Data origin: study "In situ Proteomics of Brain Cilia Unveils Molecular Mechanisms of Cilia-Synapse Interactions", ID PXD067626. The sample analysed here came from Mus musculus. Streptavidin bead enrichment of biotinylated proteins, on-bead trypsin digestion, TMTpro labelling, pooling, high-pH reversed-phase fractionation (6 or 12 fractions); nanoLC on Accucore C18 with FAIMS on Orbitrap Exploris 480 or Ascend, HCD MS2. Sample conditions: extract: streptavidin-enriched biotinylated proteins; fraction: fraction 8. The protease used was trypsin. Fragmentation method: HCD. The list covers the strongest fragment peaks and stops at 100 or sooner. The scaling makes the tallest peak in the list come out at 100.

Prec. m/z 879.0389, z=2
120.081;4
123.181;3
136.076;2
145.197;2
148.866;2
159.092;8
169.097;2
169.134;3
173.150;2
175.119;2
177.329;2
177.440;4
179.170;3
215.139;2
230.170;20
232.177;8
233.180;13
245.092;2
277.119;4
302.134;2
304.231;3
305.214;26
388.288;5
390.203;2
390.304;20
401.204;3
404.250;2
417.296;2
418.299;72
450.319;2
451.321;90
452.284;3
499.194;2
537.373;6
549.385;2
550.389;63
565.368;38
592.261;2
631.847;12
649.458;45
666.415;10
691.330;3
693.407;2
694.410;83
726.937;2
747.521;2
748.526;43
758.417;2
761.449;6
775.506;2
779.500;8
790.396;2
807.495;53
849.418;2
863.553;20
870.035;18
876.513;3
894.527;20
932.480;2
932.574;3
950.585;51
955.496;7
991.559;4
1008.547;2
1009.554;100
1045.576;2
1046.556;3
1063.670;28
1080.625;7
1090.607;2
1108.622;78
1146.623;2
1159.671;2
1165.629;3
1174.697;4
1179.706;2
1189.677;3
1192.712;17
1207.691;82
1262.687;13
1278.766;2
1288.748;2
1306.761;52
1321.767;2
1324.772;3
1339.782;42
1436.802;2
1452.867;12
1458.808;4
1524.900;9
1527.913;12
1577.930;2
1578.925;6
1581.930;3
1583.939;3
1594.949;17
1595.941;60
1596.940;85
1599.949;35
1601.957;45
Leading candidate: (+304.21)-LFEISDVVVK(+304.21)
Est. probability: 0.99
Also possible: none
Error: +0.0 ppm
Intensity explained: 70%
Protein's organism: Mus musculus
Order not shown by the fragments: none
Labelled peaks:
  120.081 Imm-F
  277.119 internal-FE
  302.134 internal-SDV
  305.214 whole tag
  390.203 internal-FEI
  390.304 a1
  401.204 internal-SDVV
  418.299 b1
  451.321 y1
  537.373 a2
  550.389 y2
  565.368 b2
  649.458 y3
  666.415 a3
  694.410 b3
  748.526 y4
  779.500 a4
  807.495 b4
  863.553 y5
  870.035 prec-H2O^2
  876.513 b5-H2O
  894.527 b5
  932.574 y6-H2O
  950.585 y6
  1009.554 b6
  1063.670 y7
  1080.625 a7
  1090.607 b7-H2O
  1108.622 b7
  1174.697 y8-H2O
  1189.677 b8-H2O
  1192.712 y8
  1207.691 b8
  1278.766 a9
  1288.748 b9-H2O
  1306.761 b9
  1321.767 y9-H2O
  1339.782 y9